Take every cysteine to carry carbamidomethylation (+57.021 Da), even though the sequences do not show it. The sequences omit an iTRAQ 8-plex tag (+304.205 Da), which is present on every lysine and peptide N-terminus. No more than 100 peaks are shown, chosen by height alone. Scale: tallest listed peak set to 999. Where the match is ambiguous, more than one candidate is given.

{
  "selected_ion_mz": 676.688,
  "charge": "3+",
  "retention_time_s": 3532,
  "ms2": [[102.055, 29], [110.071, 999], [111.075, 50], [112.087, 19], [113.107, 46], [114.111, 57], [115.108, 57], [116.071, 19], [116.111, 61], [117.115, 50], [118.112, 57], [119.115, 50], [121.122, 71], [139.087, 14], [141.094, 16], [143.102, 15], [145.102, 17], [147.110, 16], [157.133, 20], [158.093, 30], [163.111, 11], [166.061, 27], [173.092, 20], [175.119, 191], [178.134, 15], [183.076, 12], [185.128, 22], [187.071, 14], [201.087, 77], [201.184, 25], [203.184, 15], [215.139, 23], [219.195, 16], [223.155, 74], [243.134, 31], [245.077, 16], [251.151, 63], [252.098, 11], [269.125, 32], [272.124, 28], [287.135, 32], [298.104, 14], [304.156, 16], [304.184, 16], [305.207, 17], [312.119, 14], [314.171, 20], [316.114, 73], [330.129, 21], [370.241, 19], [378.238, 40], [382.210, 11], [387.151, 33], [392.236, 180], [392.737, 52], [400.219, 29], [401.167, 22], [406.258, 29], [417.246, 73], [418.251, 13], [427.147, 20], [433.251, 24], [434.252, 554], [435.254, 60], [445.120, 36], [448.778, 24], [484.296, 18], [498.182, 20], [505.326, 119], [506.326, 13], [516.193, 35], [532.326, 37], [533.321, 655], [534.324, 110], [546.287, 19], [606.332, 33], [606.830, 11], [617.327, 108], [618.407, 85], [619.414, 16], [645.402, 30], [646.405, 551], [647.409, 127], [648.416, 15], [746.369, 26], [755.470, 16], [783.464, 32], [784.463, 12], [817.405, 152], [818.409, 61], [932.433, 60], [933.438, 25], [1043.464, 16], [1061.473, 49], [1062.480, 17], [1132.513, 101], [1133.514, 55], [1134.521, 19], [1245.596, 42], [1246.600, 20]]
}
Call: EVIHLAEDAEAELER (firm, 99%)
Mods: only the fixed ones
Molecular formula: C80[13C]7H142N23[15N]O31
Monoisotopic mass: 2027.0478 Da
Intensity explained: 92%
Stretches of unproven order: none
Fragment assignments: 102.055 = E immonium; 110.071 = H immonium; 111.075 = H immonium iso1; 112.087 = R-NH3 immonium; 113.107 = tag reporter; 114.111 = tag reporter; 115.108 = tag reporter; 116.111 = tag reporter; 117.115 = tag reporter; 118.112 = tag reporter; 119.115 = tag reporter; 121.122 = tag reporter; 157.133 = int(LA-CO); 158.093 = y(1)-NH3; 173.092 = int(AE-CO); 175.119 = y(1); 183.076 = int(AE-H2O); 185.128 = int(LA); 187.071 = int(DA); 201.087 = int(AE); 215.139 = int(EL-CO); 223.155 = int(IH-CO); 243.134 = int(EL); 245.077 = int(ED); 251.151 = int(IH); 272.124 = int(AEA); 287.135 = y(2)-NH3; 298.104 = int(AED-H2O); 304.156 = y(2); 305.207 = tag ion; 312.119 = int(EAE-H2O); 314.171 = int(LAE); 316.114 = int(AED); 330.129 = int(EAE); 387.151 = int(AEDA); 392.236 = b(4)^2+; 392.737 = b(4)^2+ iso1; 400.219 = y(3)-NH3; 401.167 = int(AEAE); 406.258 = a(1); 417.246 = y(3); 418.251 = y(3) iso1; 434.252 = b(1); 435.254 = b(1) iso1; 448.778 = b(5)^2+; 484.296 = b(6)^2+; 505.326 = a(2); 506.326 = a(2) iso1; 533.321 = b(2); 534.324 = b(2) iso1; 546.287 = y(4); 606.332 = b(8)^2+; 606.830 = b(8)^2+ iso1; 617.327 = y(5); 618.407 = a(3); 619.414 = a(3) iso1; 646.405 = b(3); 647.409 = b(3) iso1; 648.416 = b(3) iso2; 746.369 = y(6); 755.470 = a(4); 783.464 = b(4); 784.463 = b(4) iso1; 817.405 = y(7); 818.409 = y(7) iso1; 932.433 = y(8); 933.438 = y(8) iso1; 1043.464 = y(9)-H2O; 1061.473 = y(9); 1062.480 = y(9) iso1; 1132.513 = y(10); 1133.514 = y(10) iso1; 1134.521 = y(10) iso2; 1245.596 = y(11); 1246.600 = y(11) iso1

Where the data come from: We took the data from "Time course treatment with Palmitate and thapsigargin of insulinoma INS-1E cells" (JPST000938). The biological source of the sample is Rattus rattus. Sample conditions: material: INS-1E insulinoma cells; strain: INS-1E. Enzyme used for proteolysis: trypsin. Instrument used: LTQ Orbitrap Velos. Fragmentation used: HCD.